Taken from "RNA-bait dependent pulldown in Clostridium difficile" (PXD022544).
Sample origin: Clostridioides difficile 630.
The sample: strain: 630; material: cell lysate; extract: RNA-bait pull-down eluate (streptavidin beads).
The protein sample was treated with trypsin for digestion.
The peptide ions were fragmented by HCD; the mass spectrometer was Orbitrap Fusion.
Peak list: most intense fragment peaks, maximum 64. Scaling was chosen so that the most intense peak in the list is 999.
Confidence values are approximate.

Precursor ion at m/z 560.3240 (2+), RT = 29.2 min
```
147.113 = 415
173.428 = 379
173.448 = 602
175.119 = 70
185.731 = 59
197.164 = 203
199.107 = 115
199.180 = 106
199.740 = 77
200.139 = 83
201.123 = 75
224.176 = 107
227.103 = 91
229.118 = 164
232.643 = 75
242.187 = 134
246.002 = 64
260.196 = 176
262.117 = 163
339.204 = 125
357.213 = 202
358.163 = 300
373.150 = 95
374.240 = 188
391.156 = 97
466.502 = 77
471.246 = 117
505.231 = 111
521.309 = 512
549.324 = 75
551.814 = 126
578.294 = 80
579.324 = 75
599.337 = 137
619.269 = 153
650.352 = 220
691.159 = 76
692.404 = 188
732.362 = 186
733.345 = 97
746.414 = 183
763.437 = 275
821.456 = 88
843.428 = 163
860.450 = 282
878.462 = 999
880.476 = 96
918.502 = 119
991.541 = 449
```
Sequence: KLDLEFNIK
Match confidence: secure
Calculated mass: 1118.6336 Da
Precursor error: -0.1 ppm
Precursor neutral mass: 1118.633 Da
Ion assignments:
y7	878.462
y4	521.309
y8	991.541
y1	147.113
internal DLE	358.163
b7	860.450
y6	763.437
y5	650.352
b3	357.213
y3	374.240
b6	746.414
y2	260.196
internal LD	229.118
b7-NH3	843.428
internal FN	262.117
b5	599.337
b2	242.187
p-NH3++	551.814
b3-H2O	339.204
internal LDLE	471.246
internal DLEF	505.231
b2-H2O	224.176
internal LD-CO	201.123